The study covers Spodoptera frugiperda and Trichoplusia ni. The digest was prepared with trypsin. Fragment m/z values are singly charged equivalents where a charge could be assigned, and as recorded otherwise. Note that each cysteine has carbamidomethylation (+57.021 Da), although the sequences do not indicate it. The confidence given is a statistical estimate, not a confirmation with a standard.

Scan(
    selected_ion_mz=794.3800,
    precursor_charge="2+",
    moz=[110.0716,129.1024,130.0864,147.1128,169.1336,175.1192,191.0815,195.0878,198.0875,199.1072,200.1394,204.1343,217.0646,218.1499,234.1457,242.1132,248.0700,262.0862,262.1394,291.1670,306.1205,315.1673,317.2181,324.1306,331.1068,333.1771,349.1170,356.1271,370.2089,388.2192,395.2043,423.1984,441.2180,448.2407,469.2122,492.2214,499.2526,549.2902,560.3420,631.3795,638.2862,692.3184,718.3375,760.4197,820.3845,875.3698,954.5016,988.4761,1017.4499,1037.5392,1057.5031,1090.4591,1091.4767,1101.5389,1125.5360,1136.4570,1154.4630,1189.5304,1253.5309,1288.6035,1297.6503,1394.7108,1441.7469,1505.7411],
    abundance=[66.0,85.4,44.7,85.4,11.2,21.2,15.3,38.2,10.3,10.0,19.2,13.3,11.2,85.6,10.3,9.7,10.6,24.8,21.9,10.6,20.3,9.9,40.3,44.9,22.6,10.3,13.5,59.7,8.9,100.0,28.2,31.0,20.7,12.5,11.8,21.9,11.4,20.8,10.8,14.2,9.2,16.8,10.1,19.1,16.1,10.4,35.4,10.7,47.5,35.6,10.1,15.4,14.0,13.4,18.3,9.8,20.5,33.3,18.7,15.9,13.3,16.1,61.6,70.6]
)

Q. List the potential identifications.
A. EPM[Oxidation]IM[Oxidation]GHEASGVVAK (confident, 99%)

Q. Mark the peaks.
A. y1 147.1128 | y2 218.1499 | y3 317.2181 | y6 560.3420 | y7 631.3795 | y8 760.4197 | y10 954.5016 | y11 1101.5389 | y1-H2O 129.1024 | y1-NH3 130.0864 | y2-H2O 200.1394 | y11-CH4SO 1037.5392 | y13-CH4SO 1297.6503 | y14-CH4SO 1394.7108 | b3-H2O 356.1271 | b4-H2O 469.2122 | b11-H2O 1154.4630 | b12-H2O 1253.5309 | a2 199.1072 | internal GHE-H2O 306.1205 | internal ASGV 315.1673 | internal GHE 324.1306 | H immonium 110.0716

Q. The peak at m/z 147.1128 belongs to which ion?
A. m/z 147.1128 is assigned as y1, that is, the last residue (K), charge 1+.

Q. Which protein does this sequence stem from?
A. Sorbitol dehydrogenase (LOC118274164, A0A9R0EPK3, Spodoptera frugiperda), residues 60 to 74 (not unique: other genes encoding it, 2).